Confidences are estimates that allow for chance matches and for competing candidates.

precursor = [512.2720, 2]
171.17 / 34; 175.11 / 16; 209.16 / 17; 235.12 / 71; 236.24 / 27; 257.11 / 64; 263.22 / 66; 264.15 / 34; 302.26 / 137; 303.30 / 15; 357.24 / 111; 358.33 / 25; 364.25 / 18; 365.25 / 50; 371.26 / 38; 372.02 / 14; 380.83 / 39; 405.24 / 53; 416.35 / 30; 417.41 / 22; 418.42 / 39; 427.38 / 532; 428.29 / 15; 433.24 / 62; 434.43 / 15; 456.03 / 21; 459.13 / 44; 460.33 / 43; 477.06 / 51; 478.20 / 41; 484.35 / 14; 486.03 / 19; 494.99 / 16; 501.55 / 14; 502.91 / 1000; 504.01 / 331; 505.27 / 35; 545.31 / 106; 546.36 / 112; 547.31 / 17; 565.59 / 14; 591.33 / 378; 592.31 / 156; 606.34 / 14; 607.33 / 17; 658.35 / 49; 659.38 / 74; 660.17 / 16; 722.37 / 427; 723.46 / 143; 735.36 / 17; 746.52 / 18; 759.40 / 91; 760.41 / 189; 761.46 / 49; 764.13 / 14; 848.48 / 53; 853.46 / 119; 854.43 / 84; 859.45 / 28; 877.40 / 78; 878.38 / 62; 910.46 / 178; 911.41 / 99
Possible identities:
* LGMMSPFIK, 0.99
PTMs: none
Error: +0.1 ppm
Share of listed intensity explained: 61%
Observed mass: 1022.529 Da
Ion assignments: b2 at 171.17, b3 at 302.26, a4 at 405.24, y7++ at 427.38, b4 at 433.24, b4 isotope at 434.43, precursor-H2O++ at 502.91, y5 at 591.33, y5 isotope at 592.31, y6 at 722.37, y6 isotope at 723.46, y7 at 853.46, y7 isotope at 854.43, b8-H2O at 859.45, b8 at 877.40, y8 at 910.46, y8 isotope at 911.41

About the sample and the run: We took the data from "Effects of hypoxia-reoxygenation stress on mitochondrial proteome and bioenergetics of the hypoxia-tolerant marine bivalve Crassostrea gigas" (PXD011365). Species of origin: Magallana gigas. Recorded for this sample: material: gill mitochondria; extract: phosphoprotein-enriched mitochondrial proteins. Proteins were proteolysed with trypsin. Expect fragment mass errors of up to 0.5 m/z.